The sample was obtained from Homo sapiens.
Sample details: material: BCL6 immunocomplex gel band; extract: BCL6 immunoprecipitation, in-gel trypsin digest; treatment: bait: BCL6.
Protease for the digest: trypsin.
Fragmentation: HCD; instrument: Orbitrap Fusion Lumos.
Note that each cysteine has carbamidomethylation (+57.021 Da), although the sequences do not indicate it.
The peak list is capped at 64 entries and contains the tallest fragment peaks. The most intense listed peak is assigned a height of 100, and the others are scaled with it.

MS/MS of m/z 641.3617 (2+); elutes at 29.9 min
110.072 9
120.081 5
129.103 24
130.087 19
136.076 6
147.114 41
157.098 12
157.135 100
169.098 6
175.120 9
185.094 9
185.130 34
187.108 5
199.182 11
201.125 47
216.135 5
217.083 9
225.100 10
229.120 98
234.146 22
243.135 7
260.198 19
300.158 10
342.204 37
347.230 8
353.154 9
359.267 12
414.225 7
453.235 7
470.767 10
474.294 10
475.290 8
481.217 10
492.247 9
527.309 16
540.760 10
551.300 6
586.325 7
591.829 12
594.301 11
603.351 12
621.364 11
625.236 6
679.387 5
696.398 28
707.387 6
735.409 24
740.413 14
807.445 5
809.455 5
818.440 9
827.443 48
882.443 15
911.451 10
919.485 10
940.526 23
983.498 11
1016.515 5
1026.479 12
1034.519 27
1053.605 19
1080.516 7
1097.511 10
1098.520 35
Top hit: VELISHQQLSK (confidence 99%)
Modified residues: none; Molecular formula: C56H96N16O18; Precursor mass error: -0.0 ppm; Matched intensity: 49%; Species: Homo sapiens
Interpreted peaks: 229.12 [b2]; 827.44 [y7]; 201.13 [a2]; 147.11 [y1]; 342.20 [b3]; 129.10 [y1-H2O]; 940.53 [y8]; 234.15 [y2]; 1053.61 [y9]; 130.09 [y1-NH3]; 527.31 [y9^2]; 740.41 [y6]; 603.35 [y5]; 591.83 [y10^2]; 225.10 [int SH]; 470.77 [y8^2]; 481.22 [int SHQQ]; 110.07 [imm H]; 475.29 [y4]; 347.23 [y3]; 586.33 [y5-NH3]; 243.14 [int EL]; 414.23 [y7^2]; 679.39 [b6]; 807.45 [b7]; 216.14 [y2-H2O]